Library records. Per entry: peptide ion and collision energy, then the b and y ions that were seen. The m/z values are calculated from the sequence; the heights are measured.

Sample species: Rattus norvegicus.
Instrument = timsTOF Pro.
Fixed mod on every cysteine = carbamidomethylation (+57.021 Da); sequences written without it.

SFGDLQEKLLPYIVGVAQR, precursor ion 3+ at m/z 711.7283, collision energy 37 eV
315.190	32	y6++
374.215	32	y3+
407.156	27	b4+
473.283	6	y4+
501.790	100	y9++
530.305	52	y5+
558.332	25	y10++
629.373	91	y6+
648.299	41	b6+
742.457	27	y7+
743.443	23	y13++
777.341	34	b7+
905.520	23	y8+
1002.573	36	y9+
1018.520	6	b9+
1115.657	26	y10+
1131.604	5	b10+
1228.741	46	y11+

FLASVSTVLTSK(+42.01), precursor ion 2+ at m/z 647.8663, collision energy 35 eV
261.160	49	b2+
276.155	74	y2+
332.197	24	b3+
377.203	100	y3+
419.229	19	b4+
490.287	42	y4+
518.297	11	b5+
589.356	12	y5+
605.329	19	b6+
690.403	14	y6+
706.377	13	b7+
777.435	16	y7+
805.445	19	b8+
876.504	11	y8+
918.529	15	b9+
963.536	14	y9+
1019.577	8	b10+
1034.573	2	y10+
1106.609	13	b11+
1147.657	11	y11+

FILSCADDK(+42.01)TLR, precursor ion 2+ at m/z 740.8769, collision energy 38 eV
261.160	100	b2+
374.244	28	b3+
389.251	43	y3+
461.276	33	b4+
559.356	31	y4+
674.383	36	y5+
692.344	20	b6+
789.410	25	y6+
807.371	28	b7+
860.447	33	y7+
1020.478	31	y8+
1107.510	38	y9+
1220.594	27	y10+
1333.678	24	y11+

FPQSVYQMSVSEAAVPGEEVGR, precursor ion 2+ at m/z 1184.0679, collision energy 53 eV
460.219	100	b4+
559.287	26	b5+
646.315	45	y6+
722.351	45	b6+
743.368	54	y7+
842.437	42	y8+
850.409	45	b7+
913.474	66	y9+
981.450	48	b8+
984.511	55	y10+
1068.482	55	b9+
1200.585	15	y12+
1624.768	18	b15+

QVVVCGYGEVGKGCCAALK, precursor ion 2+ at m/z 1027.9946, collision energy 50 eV
327.203	100	b3+
331.234	53	y3+
426.271	60	b4+
586.302	80	b5+
643.323	53	b6+
779.354	85	y7+
806.387	9	b7+
964.470	70	y9+
992.451	52	b9+
1063.539	42	y10+
1629.718	48	y15+

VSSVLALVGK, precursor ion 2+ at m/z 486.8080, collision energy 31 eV
204.134	53	y2+
274.140	56	b3+
303.203	100	y3+
416.287	49	y4+
487.324	69	y5+
557.329	38	b6+
600.408	64	y6+
670.413	48	b7+
699.476	19	y7+
786.508	43	y8+
873.540	79	y9+

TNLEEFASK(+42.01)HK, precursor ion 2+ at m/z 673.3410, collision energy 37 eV
216.098	50	b2+
284.172	43	y2+
329.182	38	b3+
454.277	18	y3+
458.225	30	b4+
541.309	43	y4+
587.267	30	b5+
612.346	100	y5+
734.336	41	b6+
759.415	93	y6+
805.373	77	b7+
888.457	63	y7+
892.405	39	b8+
1017.500	30	y8+
1062.510	32	b9+
1130.584	31	y9+

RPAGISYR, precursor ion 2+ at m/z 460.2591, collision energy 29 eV
338.182	91	y2+
382.220	95	b4+
425.214	100	y3+
495.304	82	b5+
538.298	65	y4+
582.336	92	b6+
595.320	92	y5+
666.357	75	y6+
745.399	53	b7+
763.410	83	y7+

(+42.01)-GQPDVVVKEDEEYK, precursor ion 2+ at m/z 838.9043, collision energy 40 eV
310.176	57	y2+
439.219	73	y3+
568.261	75	y4+
683.288	61	y5+
812.331	35	y6+
940.426	100	y7+
1039.494	41	y8+
1138.563	60	y9+
1237.631	62	y10+
1352.658	48	y11+
1449.711	75	y12+
1530.696	67	b13+

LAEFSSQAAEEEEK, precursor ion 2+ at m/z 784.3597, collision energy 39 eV
276.155	67	y2+
314.171	70	b3+
405.198	35	y3+
461.239	55	b4+
534.241	72	y4+
548.271	48	b5+
663.283	61	y5+
734.320	26	y6+
763.362	51	b7+
805.357	100	y7+
905.436	16	b9+
933.416	75	y8+
1020.448	46	y9+
1034.479	39	b10+
1107.480	38	y10+
1254.548	36	y11+
1292.564	46	b12+
1383.591	8	y12+
1454.628	17	y13+

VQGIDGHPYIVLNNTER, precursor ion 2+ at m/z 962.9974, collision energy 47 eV
398.240	65	b4+
570.288	93	b6+
633.295	100	y5+
707.347	46	b7+
746.379	45	y6+
804.400	22	b8+
845.448	46	y7+
958.532	59	y8+
967.463	43	b9+
1218.648	41	y10+
1412.728	31	y12+
1527.755	21	y13+

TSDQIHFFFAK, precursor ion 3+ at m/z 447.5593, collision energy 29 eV
365.218	54	y3+
415.196	48	b7++
455.253	57	y7++
512.287	48	y4+
519.282	45	y8++
545.257	19	b5+
562.264	44	b9++
576.795	49	y9++
620.311	100	y10++
659.355	82	y5+
796.414	33	y6+
829.384	69	b7+
909.498	53	y7+
976.452	37	b8+
1037.557	17	y8+